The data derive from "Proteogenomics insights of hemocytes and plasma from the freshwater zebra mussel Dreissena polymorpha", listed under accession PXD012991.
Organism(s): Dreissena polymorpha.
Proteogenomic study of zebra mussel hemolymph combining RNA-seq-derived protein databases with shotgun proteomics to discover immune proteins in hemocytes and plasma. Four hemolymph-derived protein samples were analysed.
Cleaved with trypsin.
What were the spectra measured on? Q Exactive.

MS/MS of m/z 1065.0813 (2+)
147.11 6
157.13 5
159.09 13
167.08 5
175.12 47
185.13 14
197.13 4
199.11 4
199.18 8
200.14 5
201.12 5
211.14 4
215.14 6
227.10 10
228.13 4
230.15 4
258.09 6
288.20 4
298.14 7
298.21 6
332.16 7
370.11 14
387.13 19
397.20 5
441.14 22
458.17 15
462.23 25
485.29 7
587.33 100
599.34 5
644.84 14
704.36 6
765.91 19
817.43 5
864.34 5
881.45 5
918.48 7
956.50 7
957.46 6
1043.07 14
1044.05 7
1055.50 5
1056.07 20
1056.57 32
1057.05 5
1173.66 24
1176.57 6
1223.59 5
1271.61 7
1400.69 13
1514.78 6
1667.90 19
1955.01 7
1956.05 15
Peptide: IALATELEDVRTLLESAER
Estimated confidence: 0.99
Chemical formula: C91H157N25O33
Monoisotopic mass: 2128.1376 Da
Error: +4.9 ppm
Bonds covered: 10 of 18
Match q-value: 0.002
Protein: Paramyosin (DPMN_112278, A0A9D4QQI0)
Taxon: Dreissena polymorpha
Explained peaks: {"y1": 175.12, "y4": 462.23, "y6": 704.36, "y7": 817.43, "y8": 918.48, "y10": 1173.66, "y10^2+": 587.33, "y11^2+": 644.84, "y13^2+": 765.91, "b2": 185.13, "b3": 298.21, "b6": 599.34, "b9": 956.50, "b15": 1667.90, "b18": 1955.01, "y12-NH3": 1400.69, "a2": 157.13, "prec-H2O^2+": 1056.07, "prec-NH3^2+": 1056.57, "int. TL-H2O": 197.13, "int. TL": 215.14}